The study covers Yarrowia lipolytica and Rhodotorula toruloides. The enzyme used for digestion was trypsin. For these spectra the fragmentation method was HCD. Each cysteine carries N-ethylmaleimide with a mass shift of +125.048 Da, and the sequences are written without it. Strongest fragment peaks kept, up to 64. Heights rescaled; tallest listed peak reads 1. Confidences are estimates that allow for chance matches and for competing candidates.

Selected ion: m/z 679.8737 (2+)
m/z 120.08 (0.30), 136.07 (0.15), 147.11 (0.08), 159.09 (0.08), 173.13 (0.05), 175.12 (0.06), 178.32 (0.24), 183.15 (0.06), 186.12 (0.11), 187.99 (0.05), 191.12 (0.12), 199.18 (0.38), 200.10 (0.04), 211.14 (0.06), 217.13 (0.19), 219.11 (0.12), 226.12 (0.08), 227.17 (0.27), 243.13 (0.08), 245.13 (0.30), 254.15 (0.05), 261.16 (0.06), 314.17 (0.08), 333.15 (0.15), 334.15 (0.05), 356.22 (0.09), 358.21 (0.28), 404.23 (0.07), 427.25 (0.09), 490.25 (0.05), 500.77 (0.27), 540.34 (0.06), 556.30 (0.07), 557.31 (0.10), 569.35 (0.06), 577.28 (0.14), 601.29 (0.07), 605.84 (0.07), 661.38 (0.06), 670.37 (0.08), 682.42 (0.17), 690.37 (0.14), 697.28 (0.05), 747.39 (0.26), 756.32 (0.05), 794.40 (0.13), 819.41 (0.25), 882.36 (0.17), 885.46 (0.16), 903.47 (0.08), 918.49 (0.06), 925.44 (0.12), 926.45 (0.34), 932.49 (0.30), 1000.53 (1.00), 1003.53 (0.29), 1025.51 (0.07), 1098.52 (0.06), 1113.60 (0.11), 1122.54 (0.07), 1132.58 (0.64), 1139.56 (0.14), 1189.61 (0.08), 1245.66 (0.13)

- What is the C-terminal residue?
  It is lysine (K).

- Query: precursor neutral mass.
  A neutral mass of 1357.733 Da follows from (m/z − 1.00728) × 2.

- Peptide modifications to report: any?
  No reportable modification.

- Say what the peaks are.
  147.11 (y1) | 490.25 (y4) | 577.28 (y5) | 690.37 (y6) | 819.41 (y7) | 932.49 (y8) | 1003.53 (y9) | 1132.58 (y10) | 1245.66 (y11) | 227.17 (b2) | 356.22 (b3) | 427.25 (b4) | 540.34 (b5) | 199.18 (a2) | 314.17 (int(LEA))

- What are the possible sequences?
  ILEALEISEVDK [firm]

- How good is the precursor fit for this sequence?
  The m/z calculates to 679.8743, so the error is -0.9 ppm.